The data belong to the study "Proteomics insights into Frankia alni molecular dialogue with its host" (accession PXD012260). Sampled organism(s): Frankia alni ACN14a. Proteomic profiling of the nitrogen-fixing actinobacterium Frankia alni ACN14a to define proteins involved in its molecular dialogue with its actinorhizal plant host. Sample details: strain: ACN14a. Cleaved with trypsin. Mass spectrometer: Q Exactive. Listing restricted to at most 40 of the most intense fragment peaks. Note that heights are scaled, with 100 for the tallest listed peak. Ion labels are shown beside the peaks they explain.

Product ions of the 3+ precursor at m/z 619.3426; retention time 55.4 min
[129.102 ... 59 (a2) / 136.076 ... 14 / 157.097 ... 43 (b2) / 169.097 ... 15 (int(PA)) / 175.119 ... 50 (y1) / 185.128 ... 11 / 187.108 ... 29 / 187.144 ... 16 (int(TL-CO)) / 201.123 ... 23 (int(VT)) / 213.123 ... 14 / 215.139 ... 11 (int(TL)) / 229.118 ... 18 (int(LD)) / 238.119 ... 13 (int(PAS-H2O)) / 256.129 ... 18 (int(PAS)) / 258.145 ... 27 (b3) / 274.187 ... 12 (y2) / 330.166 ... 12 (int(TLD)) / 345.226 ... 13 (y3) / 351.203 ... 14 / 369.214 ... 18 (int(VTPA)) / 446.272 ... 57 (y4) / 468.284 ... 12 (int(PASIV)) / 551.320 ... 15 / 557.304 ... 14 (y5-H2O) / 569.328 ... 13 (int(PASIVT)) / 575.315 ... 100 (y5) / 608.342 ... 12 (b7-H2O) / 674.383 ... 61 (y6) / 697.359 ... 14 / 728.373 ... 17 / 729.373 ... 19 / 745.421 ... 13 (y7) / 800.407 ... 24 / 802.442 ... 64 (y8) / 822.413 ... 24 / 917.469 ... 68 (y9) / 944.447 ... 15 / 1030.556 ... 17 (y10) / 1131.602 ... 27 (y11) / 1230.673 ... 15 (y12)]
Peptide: GVTPASIVTLDGAVETAVR
Est. probability: 99%
Mods: none
Elemental formula: C80H138N22O28
Monoisotopic mass: 1855.0051 Da
Cleavages seen: 14 of 18
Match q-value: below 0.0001